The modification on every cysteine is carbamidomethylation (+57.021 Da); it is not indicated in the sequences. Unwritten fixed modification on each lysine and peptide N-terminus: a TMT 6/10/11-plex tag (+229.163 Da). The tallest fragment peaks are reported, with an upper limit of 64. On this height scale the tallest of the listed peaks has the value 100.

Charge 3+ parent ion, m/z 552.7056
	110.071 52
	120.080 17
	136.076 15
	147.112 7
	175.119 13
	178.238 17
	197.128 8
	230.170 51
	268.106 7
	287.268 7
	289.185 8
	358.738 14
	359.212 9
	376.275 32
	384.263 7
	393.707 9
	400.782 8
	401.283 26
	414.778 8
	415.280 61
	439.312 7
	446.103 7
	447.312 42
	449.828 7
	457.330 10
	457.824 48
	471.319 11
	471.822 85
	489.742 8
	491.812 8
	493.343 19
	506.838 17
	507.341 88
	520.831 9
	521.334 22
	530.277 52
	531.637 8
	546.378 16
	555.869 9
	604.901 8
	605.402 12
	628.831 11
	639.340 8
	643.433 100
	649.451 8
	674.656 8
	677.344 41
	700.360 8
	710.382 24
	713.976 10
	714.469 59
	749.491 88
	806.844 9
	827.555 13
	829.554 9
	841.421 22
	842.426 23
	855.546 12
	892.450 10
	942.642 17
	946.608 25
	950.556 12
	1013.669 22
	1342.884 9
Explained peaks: internal-PV at 197.13, whole tag at 230.17, b2++ at 358.74, b1 at 359.21, y1 at 376.28, b3++ at 415.28, y2 at 447.31, b4++ at 471.82, b5++ at 507.34, y3 at 546.38, b6++ at 555.87, b7++ at 605.40, y4 at 643.43, y8++ at 649.45, y5 at 714.47, y6 at 827.56, b3 at 829.55, b4 at 942.64, b5 at 1013.67
Sequence: EKLIAPVAK 0.99
Mods: only the fixed ones
Formula: C69[13C]12H141N14[15N]3O18
Monoisotopic mass: 1655.0954 Da
Mass error: -0.3 ppm
Explained intensity: 46%
Backbone bonds with an ion: 8 of 8
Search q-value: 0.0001
Source protein: L-lactate dehydrogenase (LDHB, A0ABI7YQD8)
Position in protein: 23-31
Taxon: Felis catus
Precursor neutral mass: 1655.095 Da

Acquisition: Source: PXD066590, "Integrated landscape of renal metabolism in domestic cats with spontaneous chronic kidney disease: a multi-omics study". The sample was taken from Felis catus. Experimental condition: material: kidney medulla. Cleavage enzyme: trypsin. Which instrument? Orbitrap Fusion Lumos.